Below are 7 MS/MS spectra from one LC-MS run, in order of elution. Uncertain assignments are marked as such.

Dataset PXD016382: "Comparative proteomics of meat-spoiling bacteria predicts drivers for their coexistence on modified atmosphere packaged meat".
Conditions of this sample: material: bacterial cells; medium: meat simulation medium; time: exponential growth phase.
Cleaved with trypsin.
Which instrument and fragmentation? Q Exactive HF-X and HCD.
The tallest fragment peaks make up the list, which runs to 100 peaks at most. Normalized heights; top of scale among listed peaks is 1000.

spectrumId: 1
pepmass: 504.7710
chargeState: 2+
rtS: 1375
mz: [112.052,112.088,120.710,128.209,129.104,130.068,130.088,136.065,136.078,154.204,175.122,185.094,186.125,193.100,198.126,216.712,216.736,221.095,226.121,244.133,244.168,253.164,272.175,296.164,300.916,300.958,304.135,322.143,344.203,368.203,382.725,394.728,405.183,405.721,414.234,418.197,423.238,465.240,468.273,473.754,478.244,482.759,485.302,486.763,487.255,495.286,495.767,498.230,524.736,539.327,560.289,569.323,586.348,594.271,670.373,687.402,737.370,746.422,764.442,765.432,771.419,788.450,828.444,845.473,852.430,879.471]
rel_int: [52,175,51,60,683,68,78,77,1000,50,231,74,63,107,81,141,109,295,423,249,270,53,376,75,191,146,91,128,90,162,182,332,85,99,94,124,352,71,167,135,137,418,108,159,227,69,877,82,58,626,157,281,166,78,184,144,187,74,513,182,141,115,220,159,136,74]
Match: YGTTTGRPR, firm, 99%
Peak labels: Imm-R-NH3 112.088, Imm-Y 136.078, y1 175.122, a2 193.100, b2 221.095, y2 272.175, b3-H2O 304.135, b3 322.143, y6^2+ 344.203, y7^2+ 394.728, b4-H2O 405.183, y8-H2O^2+ 414.234, y8^2+ 423.238, y4-NH3 468.273, y4 485.302, prec-H2O^2+ 495.767, y5-NH3 569.323, y5 586.348, y6-NH3 670.373, y6 687.402, b7 737.370, y7-NH3 771.419, y7 788.450, y8-NH3 828.444, y8 845.473

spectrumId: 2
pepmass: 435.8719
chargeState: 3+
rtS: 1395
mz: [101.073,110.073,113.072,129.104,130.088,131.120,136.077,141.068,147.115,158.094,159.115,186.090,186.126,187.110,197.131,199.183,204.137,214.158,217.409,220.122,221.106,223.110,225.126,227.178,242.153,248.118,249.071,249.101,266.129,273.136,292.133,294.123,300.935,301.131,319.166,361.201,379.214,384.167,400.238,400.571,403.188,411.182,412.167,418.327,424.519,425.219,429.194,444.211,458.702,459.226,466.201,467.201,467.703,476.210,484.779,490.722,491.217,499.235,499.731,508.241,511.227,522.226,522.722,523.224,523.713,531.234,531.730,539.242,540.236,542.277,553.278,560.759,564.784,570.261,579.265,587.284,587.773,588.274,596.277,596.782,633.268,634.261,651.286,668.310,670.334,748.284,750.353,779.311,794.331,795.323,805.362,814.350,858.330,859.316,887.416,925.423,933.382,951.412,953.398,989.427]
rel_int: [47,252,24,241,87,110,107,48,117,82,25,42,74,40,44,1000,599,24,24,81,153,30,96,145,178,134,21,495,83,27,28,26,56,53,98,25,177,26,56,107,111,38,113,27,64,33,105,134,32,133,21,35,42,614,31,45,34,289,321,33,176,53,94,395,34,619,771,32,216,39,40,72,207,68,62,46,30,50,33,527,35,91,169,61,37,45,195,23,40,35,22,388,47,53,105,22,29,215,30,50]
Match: NAVSEHDQYSR, good, 90%
Peak labels: Imm-Q 101.073, Imm-H 110.073, Imm-Y 136.077, a2 158.094, b2 186.090, y6^2+ 403.188, y3 425.219, y7-H2O^2+ 458.702, y7^2+ 467.703, y8^2+ 511.227, b9^2+ 522.722, y4 553.278, y9^2+ 560.759, y10-H2O^2+ 587.284, y10-NH3^2+ 587.773, y10^2+ 596.277, y5-NH3 651.286, y5 668.310, y6 805.362

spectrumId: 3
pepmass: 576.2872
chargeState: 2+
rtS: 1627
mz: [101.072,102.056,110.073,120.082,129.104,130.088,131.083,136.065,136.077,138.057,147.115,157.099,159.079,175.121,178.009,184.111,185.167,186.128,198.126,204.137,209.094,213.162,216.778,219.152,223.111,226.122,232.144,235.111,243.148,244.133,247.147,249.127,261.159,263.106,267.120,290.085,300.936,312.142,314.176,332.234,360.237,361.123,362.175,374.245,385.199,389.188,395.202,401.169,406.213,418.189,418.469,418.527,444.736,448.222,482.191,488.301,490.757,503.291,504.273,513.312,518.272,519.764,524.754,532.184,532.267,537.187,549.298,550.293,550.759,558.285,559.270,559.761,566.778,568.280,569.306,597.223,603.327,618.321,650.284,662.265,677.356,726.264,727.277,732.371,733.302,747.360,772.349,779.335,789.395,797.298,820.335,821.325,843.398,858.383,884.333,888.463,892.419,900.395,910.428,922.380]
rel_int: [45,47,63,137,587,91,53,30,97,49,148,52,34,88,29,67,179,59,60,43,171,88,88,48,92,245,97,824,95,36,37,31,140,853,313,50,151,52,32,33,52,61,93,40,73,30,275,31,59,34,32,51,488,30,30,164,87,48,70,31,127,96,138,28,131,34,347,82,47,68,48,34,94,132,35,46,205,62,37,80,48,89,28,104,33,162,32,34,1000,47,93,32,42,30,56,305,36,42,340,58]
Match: DFVGEDQKGR isolated at M+1, firm, 99%
Peak labels: Imm-Q 101.072, Imm-E 102.056, Imm-F 120.082, VG-CO internal 129.104, VG internal 157.099, y1 175.121, KG internal 186.128, FV-CO internal 219.152, y2 232.144, a2 235.111, FV internal 247.147, b2 263.106, y3 360.237, b3 362.175, y7^2+ 395.202, VGED internal 401.169, y8^2+ 444.736, y4 488.301, y9^2+ 518.272, prec-H2O^2+ 566.778, y5 603.327, y6 732.371, y7 789.395, y8 888.463

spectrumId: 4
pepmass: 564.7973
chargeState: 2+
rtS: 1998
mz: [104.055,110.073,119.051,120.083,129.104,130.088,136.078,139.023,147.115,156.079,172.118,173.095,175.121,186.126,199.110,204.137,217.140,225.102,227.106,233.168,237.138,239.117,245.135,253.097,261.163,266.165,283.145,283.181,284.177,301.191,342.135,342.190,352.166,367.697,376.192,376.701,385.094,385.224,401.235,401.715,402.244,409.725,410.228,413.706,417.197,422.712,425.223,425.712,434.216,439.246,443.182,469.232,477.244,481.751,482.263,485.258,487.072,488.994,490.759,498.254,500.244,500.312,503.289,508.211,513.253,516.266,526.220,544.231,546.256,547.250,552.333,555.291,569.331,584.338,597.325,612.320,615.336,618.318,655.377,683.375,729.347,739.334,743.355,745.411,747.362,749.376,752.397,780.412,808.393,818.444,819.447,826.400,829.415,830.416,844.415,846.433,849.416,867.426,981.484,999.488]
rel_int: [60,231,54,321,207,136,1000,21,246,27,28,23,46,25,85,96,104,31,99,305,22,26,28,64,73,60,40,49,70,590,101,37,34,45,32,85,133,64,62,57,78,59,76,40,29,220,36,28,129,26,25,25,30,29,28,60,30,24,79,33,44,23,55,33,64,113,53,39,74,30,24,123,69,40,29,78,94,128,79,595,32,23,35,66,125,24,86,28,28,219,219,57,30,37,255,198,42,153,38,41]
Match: FLDHVMTHK isolated at M+1, firm, 99%
Peak labels: Imm-M 104.055, Imm-H 110.073, Imm-F 120.083, y1-H2O 129.104, y1-NH3 130.088, y1 147.115, a2 233.168, b2 261.163, y2-H2O 266.165, y2 284.177, DHV internal 352.166, y6-H2O^2+ 367.697, b3 376.192, y6^2+ 376.701, y3 385.224, b7-H2O^2+ 413.706, b7^2+ 422.712, y7^2+ 434.216, HVMT internal 469.232, y8-H2O^2+ 481.751, a4 485.258, y8^2+ 490.759, y4-H2O 498.254, b4 513.253, y4 516.266, prec-H2O^2+ 555.291, y5-H2O 597.325, b5 612.320, y5 615.336, y6 752.397, b7-H2O 826.400, b7 844.415, y7-H2O 849.416, y7 867.426

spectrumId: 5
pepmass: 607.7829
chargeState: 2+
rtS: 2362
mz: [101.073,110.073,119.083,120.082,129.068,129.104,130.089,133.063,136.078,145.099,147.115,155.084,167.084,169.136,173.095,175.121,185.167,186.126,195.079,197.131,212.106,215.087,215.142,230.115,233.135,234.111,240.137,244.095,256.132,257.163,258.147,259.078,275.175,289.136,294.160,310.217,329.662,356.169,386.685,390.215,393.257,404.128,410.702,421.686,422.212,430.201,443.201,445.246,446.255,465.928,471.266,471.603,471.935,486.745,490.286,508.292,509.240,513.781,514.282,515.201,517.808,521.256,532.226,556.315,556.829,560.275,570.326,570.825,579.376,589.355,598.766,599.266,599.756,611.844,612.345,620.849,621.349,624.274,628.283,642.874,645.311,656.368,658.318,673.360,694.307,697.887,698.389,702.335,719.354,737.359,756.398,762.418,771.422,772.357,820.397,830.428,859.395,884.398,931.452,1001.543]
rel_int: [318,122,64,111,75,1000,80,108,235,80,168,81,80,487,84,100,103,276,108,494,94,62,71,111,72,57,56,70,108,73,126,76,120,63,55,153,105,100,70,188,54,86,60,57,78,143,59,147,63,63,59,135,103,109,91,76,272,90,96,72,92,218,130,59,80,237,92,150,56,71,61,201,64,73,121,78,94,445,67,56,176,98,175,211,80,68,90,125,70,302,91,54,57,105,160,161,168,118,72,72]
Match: C[+39.9949]VLSNHMSQR, fair, 75%
Peak labels: Imm-Q 101.073, Imm-H 110.073, y1 175.121, a2 215.087, y5^2+ 329.662, b3 356.169, y6^2+ 386.685, y3 390.215, y7-NH3^2+ 421.686, y7^2+ 430.201, b4 443.201, y8^2+ 486.745, y4 521.256, prec-NH3^2+ 599.266, y5 658.318, b6 694.307, y6 772.357, y7 859.395

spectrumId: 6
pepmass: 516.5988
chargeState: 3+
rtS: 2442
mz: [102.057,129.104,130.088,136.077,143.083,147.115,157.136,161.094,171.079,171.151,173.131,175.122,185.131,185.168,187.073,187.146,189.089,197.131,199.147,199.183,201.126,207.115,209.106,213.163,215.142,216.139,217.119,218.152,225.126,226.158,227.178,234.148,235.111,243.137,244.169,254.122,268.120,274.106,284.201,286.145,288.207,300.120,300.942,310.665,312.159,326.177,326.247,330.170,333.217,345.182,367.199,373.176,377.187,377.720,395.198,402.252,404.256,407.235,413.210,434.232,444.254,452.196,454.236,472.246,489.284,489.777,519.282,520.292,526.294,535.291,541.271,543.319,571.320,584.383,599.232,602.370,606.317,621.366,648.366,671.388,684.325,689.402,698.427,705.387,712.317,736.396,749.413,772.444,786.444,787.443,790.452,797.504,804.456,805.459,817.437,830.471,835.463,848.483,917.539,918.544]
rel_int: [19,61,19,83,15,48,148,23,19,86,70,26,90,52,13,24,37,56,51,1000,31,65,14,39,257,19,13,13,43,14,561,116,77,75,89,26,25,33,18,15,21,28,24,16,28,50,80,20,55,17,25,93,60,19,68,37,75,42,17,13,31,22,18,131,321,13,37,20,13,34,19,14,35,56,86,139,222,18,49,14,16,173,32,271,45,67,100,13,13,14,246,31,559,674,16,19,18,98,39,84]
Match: AHGEGM[+15.9949]IVDTIYPK isolated at M+1, good, 90%
Peak labels: Imm-E 102.057, y1-H2O 129.104, y1-NH3 130.088, Imm-Y 136.077, y1 147.115, b2 209.106, y2-H2O 226.158, y2 244.169, b6^2+ 300.120, y3 407.235, b5 452.196, b6 599.232, y5 621.366, a7 684.325, b7 712.317, y6 736.396, y7 835.463

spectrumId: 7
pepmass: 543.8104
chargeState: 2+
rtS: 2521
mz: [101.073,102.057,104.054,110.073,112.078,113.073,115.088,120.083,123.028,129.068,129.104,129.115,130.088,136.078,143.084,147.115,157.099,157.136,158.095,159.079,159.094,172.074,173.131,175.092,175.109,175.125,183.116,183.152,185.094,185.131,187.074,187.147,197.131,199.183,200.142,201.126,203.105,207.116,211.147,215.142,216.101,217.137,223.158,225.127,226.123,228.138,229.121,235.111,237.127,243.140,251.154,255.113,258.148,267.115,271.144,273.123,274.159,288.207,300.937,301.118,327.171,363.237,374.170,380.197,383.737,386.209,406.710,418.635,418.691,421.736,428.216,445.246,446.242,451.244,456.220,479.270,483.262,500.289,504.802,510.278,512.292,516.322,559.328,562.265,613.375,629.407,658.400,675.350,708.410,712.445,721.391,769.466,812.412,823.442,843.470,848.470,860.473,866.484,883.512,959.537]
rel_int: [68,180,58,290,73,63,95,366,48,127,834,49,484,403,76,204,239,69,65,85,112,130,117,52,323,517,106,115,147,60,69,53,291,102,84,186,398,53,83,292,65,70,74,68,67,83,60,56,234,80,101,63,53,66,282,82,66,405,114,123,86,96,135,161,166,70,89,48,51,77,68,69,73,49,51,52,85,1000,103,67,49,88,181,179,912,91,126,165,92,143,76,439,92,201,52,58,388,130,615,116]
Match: TTNGVLPLDR isolated at M+1, firm, 99%
Peak labels: Imm-R 129.115, y1-NH3 158.095, a2 175.109, b2-H2O 185.094, b2 203.105, NGV internal 271.144, y2-NH3 273.123, b4 374.170, y3-NH3 386.209, b5-NH3 456.220, y4-NH3 483.262, y4 500.289, y5 613.375, y6 712.445, y7 769.466, y8-NH3 866.484, y8 883.512